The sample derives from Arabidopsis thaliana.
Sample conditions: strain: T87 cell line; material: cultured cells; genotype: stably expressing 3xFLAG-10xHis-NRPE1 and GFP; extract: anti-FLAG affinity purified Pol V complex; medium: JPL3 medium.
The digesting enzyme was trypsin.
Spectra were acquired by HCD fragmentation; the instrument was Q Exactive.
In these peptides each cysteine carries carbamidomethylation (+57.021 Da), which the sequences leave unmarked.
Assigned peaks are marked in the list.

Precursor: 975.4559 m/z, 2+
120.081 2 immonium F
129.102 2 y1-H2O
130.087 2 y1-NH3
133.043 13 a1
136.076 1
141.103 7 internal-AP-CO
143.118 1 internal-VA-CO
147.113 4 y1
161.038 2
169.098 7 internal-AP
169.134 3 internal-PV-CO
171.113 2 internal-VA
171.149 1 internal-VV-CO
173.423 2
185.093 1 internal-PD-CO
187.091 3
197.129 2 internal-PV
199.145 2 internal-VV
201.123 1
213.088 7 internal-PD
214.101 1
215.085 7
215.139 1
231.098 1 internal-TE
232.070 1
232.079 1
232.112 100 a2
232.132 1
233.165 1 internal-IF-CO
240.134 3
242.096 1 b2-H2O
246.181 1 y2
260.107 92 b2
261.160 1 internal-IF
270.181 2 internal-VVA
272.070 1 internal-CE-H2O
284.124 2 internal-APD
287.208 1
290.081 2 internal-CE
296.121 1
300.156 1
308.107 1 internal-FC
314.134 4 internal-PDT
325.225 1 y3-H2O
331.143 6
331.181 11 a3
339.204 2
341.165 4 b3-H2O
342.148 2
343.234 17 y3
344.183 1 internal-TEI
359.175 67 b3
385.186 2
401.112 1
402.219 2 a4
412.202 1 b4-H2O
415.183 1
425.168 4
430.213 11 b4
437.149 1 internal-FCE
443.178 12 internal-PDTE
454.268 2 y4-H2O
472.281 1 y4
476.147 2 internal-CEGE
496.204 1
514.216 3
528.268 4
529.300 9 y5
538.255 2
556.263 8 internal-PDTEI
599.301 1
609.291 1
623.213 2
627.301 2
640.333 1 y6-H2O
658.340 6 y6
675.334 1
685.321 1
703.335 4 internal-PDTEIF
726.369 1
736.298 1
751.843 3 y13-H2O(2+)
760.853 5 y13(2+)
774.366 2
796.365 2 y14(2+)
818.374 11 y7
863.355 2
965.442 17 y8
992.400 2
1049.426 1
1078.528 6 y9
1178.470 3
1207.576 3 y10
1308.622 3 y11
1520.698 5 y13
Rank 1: CVVAPDTEIFCEGEPVK
ID confidence: 99%
Modifications: only the fixed ones
Chemical formula: C84H132N20O29S2
Theoretical neutral mass: 1948.8911 Da
Intensity explained: 86%
Bond coverage: 14 of 16
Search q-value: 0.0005
Precursor neutral mass: 1948.897 Da
Order not fixed by the main ion series: C1-V2, P5-D6